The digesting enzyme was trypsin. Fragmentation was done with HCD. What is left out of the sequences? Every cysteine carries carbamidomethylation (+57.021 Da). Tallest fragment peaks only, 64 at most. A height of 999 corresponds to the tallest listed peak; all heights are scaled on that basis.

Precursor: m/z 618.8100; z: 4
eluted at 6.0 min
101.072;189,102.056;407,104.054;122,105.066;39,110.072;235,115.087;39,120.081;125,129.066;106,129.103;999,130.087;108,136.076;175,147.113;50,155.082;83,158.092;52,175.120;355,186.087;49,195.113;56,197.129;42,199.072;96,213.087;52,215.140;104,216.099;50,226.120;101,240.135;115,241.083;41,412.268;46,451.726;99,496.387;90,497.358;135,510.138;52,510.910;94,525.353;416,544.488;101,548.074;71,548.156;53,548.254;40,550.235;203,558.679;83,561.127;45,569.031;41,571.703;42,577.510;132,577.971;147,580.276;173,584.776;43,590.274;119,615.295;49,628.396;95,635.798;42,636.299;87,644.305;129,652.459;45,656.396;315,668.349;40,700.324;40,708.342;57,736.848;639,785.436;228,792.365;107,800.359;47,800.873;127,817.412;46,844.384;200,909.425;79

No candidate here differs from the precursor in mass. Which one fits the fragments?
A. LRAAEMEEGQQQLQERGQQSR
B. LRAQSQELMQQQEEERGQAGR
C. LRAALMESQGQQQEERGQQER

Answer: C

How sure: probable
Ions assigned: 175.120 y1; 451.726 y7²⁺; 580.276 y9²⁺; 644.305 y10²⁺; 708.342 y11²⁺; 736.848 y12²⁺; 800.873 y13²⁺; 844.384 y14²⁺; 412.268 b4; 525.353 b5; 656.396 b6; 785.436 b7; 158.092 y1-NH3; 635.798 y10-NH3²⁺; 792.365 y13-NH3²⁺; 497.358 a5; 628.396 a6; 101.072 Imm-Q; 102.056 Imm-E; 104.054 Imm-M